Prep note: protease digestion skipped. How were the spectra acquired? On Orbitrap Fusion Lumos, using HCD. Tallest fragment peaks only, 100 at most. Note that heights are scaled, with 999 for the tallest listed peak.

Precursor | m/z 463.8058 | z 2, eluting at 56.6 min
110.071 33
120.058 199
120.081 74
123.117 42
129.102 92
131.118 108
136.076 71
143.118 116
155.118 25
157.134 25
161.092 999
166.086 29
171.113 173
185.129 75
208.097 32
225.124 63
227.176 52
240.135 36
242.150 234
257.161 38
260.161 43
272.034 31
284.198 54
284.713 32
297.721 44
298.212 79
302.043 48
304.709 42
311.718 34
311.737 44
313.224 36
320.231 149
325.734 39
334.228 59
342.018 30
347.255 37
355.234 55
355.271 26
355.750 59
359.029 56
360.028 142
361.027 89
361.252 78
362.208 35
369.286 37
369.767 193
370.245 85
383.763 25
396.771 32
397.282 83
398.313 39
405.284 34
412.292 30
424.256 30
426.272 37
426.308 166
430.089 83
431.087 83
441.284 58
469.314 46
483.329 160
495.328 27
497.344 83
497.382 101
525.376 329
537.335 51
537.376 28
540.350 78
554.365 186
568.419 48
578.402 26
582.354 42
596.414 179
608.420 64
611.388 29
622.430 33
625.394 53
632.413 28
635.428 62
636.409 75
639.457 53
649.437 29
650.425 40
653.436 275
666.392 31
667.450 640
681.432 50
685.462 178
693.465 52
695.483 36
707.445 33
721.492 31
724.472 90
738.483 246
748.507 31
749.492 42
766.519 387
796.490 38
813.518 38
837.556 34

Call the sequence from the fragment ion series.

For precursor m/z 463.8058 and charge 2+: neutral mass 925.597 Da.

y ladder, starting at 19.018 for water plus a proton, read from the C-terminus:
y2 161.092: +142.074 = possibly A + A
y3 260.161: +99.069 = V
y? 685.462: +425.301 = a gap, left open
y? 813.518: +128.056 = Q
Gap from the last y ion to MH+: 113.09 = L/I

In the b series, reading runs from the N-terminus and begins at a proton (1.007):
b2 242.150: +241.143 = possibly L/I + Q (order not shown)
b3 370.245: +128.095 = K
b4 483.329: +113.084 = L/I
b5 596.414: +113.085 = L/I
b6 667.450: +71.036 = A
b7 766.519: +99.069 = V
b8 837.556: +71.037 = A
From the last b ion up to MH+ less water: 71.04 = A

The sequence assigned to this spectrum is LQKILAVAA, and its computed mass is 925.596 Da. The mass differences alone cannot distinguish L from I.

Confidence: almost certain
Ion assignments:
m/z 161.092: y2
m/z 260.161: y3
m/z 685.462: y7
m/z 813.518: y8
m/z 242.150: b2
m/z 370.245: b3
m/z 483.329: b4
m/z 596.414: b5
m/z 667.450: b6
m/z 334.228: b6^2
m/z 766.519: b7
m/z 383.763: b7^2
m/z 837.556: b8
m/z 796.490: y8-17
m/z 225.124: b2-17
m/z 578.402: b5-18
m/z 649.437: b6-18
m/z 650.425: b6-17
m/z 748.507: b7-18
m/z 749.492: b7-17
m/z 568.419: a5
m/z 639.457: a6
m/z 284.198: int. LAV
m/z 298.212: int. ILA
m/z 355.234: int. LAVA
m/z 355.271: int. KIL
m/z 397.282: int. ILAV
m/z 426.308: int. KILA